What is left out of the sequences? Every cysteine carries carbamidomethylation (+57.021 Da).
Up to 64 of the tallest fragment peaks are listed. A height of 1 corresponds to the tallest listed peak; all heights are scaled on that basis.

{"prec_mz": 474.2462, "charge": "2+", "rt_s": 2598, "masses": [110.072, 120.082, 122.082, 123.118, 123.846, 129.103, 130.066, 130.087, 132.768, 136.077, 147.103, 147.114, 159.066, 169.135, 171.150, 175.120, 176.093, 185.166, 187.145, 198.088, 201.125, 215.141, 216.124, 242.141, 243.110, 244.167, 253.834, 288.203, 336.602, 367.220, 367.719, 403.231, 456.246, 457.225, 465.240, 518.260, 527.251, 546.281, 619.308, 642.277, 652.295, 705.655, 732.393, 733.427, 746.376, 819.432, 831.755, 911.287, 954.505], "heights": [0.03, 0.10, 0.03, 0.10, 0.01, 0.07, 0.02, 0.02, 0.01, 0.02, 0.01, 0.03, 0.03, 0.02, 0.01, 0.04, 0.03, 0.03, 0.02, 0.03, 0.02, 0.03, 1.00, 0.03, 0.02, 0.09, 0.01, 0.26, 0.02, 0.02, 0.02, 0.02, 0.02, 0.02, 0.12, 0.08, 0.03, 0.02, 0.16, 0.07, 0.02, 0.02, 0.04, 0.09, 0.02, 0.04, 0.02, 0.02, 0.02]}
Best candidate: QSLTDDLR - near certain
Molecular formula: C38H66N12O16; Calculated mass: 946.4720 Da; Mass error: +6.2 ppm; Protein match: Leucine-rich repeat-containing protein 40 (LRRC40, Q9H9A6); Protein positions: 95-102; Taxon: Homo sapiens
Labelled peaks: 175.120 = y1, 288.203 = y2, 403.231 = y3, 518.260 = y4, 619.308 = y5, 732.393 = y6, 819.432 = y7, 198.088 = b2-H2O, 527.251 = b5-H2O, 642.277 = b6-H2O, 465.240 = precursor-H2O++

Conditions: Biological source: Homo sapiens. Peptides were fragmented with HCD.